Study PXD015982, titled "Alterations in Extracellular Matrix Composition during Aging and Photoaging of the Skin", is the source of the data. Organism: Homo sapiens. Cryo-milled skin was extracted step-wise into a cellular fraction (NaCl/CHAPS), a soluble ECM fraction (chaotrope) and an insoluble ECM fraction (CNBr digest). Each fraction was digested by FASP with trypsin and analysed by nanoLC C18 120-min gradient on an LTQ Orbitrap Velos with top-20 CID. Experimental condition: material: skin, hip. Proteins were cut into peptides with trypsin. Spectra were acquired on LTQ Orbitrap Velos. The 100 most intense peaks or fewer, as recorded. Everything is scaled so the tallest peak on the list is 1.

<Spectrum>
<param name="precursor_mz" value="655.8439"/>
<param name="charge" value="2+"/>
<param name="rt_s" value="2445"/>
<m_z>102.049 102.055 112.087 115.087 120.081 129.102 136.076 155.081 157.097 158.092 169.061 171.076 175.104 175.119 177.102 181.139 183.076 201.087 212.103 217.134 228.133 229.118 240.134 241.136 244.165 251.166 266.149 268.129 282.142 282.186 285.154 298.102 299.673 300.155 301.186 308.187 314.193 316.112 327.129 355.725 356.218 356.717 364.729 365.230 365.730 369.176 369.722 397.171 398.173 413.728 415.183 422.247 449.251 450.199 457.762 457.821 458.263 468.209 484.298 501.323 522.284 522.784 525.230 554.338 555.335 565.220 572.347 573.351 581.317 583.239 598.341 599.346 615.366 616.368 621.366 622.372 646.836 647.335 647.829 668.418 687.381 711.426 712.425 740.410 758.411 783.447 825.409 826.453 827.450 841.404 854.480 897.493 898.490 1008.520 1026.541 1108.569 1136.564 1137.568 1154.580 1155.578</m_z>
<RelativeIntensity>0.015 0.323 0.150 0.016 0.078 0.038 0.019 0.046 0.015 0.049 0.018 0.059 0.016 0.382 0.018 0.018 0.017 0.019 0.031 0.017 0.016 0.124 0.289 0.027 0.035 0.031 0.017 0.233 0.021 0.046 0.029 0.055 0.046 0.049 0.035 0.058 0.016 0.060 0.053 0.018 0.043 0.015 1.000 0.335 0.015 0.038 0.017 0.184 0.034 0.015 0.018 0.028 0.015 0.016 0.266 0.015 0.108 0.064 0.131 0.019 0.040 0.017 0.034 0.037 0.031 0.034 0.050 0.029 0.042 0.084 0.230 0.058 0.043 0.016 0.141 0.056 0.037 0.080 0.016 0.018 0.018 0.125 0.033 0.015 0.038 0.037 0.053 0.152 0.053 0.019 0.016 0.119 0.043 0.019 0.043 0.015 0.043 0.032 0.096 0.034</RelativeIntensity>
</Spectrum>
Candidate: (pyro)-QGVEADINGLRR
Posterior probability: 99%
Competing matches: none found
PTMs: cyclisation to pyroglutamate on the N-terminus
Formula: C54H91N19O19
Mass error: -0.5 ppm
Intensity explained: 79%
Bond coverage: 8 of 11
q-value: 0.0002
Residues whose order the peaks leave open: Q1-G2, G9-R11
Fragment assignments: y1 +R at 175.119; y4 +GLR at 501.323; y5 +N at 615.366; y6²⁺ +I at 364.729; y7²⁺ +D at 422.247; y8²⁺ +A at 457.762; y9²⁺ +E at 522.284; b2 +(pyro)-QG at 169.061; b3 +V at 268.129; b4 +E at 397.171; b5 +A at 468.209; b6 +D at 583.239; b11 at 1136.564; y1-NH3 at 158.092; y2-NH3 at 314.193; y4-NH3 at 484.298; y5-NH3 at 598.341; y6-NH3 at 711.426; y6-NH3²⁺ at 356.218; y7-NH3 at 826.453; y7-NH3²⁺ at 413.728; y8-NH3 at 897.493; y8-NH3²⁺ at 449.251; y9-NH3 at 1026.541; b5-H2O at 450.199; b6-H2O at 565.220; a3 at 240.134; a4 at 369.176; a11 at 1108.569; precursor-H2O²⁺ at 646.836; precursor-NH3²⁺ at 647.335; internal-GV-CO at 129.102; internal-GV at 157.097; internal-EA-H2O at 183.076; internal-EA at 201.087; internal-IN at 228.133; internal-VE at 229.118; internal-VEA-H2O at 282.142; internal-ING at 285.154; internal-EAD-H2O at 298.102; internal-VEA at 300.155; internal-EAD at 316.112; internal-VEAD at 415.183; imm E at 102.055; imm R-NH3 at 112.087; a3 iso1 at 241.136; y6-NH3²⁺ iso1 at 356.717; y6²⁺ iso1 at 365.230; y6²⁺ iso2 at 365.730; b4 iso1 at 398.173; y8²⁺ iso1 at 458.263; y9²⁺ iso1 at 522.784; y5-NH3 iso1 at 599.346; y5 iso1 at 616.368; y6-NH3 iso1 at 712.425; y7-NH3 iso1 at 827.450; y8-NH3 iso1 at 898.490; b11 iso1 at 1137.568